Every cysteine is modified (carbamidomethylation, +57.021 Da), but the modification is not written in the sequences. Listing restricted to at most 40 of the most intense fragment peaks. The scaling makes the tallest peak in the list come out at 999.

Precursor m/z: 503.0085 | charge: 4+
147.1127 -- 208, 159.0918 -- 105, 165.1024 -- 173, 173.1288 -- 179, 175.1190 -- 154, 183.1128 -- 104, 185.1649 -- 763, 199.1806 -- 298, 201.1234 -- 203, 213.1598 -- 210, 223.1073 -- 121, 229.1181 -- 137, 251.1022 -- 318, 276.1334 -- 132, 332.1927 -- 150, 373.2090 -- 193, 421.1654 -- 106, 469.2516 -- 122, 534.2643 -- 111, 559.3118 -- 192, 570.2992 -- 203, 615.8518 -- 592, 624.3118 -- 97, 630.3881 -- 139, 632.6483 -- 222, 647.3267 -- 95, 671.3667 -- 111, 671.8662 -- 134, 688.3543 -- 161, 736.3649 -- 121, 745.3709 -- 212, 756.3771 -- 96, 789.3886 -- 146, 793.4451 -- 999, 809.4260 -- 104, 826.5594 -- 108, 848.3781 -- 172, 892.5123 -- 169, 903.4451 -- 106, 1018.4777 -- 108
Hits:
1. IDYKEITKDFWTHNAK [0.99]
Mods: none; Matched intensity: 27%; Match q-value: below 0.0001; Protein match: Actin-interacting protein 1 (NEMVEDRAFT_v1g164461, A7RZB4); Protein's organism: Nematostella vectensis; Measured neutral mass: 2008.005 Da
Ions assigned: 147.11 = y1 | 159.09 = Imm-W | 201.12 = a2 | 229.12 = b2 | 332.19 = y3 | 469.25 = y4 | 570.30 = y5 | 624.31 = y10++ | 632.65 = y15+++ | 736.36 = y12-H2O++ | 745.37 = y12++ | 756.38 = y6 | 809.43 = y13++ | 903.45 = y7 | 1018.48 = y8

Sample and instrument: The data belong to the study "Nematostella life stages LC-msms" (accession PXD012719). In terms of species, the sample is from Nematostella vectensis. Digestion of the proteins employed trypsin. Spectra were recorded on Q Exactive using HCD fragmentation.